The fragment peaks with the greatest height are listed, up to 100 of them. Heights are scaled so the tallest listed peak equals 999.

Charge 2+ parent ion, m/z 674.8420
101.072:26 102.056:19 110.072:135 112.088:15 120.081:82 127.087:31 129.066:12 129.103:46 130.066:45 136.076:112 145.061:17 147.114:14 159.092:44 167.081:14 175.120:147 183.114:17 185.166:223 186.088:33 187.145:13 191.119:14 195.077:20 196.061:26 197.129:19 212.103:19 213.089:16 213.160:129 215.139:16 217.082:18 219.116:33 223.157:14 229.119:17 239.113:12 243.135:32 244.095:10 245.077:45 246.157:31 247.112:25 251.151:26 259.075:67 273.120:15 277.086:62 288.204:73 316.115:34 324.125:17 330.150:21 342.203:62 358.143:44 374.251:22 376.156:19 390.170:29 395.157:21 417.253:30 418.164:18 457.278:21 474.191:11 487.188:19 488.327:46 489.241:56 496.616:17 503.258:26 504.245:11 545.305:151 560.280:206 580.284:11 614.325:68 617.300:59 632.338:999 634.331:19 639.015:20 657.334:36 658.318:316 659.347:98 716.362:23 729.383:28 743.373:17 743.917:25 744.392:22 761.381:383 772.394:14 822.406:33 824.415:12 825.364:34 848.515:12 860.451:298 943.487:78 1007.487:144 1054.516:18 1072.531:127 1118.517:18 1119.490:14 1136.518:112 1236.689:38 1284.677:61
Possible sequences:
  VLEM(+15.99)VESGAELR | 0.99
Molecular formula: C56H97N15O21S; Precursor mass error: -0.7 ppm; Bonds covered: 8 of 11; Residues whose order the peaks leave open: V1-L2, G8-E10
Fragment annotation:
101.072 internal-GA-CO
102.056 imm(E)
112.088 imm(R-NH3)
129.066 internal-GA
145.061 internal-SG
175.120 y1
185.166 a2
213.160 b2
215.139 internal-LE-CO
217.082 internal-ES
219.116 internal-M(+15.99)V-CO
229.119 internal-VE
243.135 internal-LE
247.112 internal-M(+15.99)V
259.075 internal-EM(+15.99)-H2O
277.086 internal-EM(+15.99)
288.204 y2
342.203 b3
358.143 internal-EM(+15.99)V-H2O
376.156 internal-EM(+15.99)V
390.170 internal-LEM(+15.99)
489.241 b4
504.245 y9²⁺
545.305 y5
614.325 y6-H2O
632.338 y6
743.373 y7-H2O
761.381 y7
860.451 y8
943.487 y9-CH4SO
1007.487 y9
1072.531 y10-CH4SO
1118.517 y10-H2O

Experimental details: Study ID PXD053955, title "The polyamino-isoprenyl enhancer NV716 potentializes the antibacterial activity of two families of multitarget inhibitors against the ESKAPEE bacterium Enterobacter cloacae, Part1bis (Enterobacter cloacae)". The specimen is from Enterobacter cloacae. Conditions of this sample: strain: ATCC 23355; material: cell lysate; extract: streptavidin enrichment of click-labelled proteins. Enzyme used for proteolysis: trypsin. These spectra were measured on Q Exactive Plus. These are deconvoluted peaks, so an ion of higher charge, the precursor included, can appear at its 1+ m/z.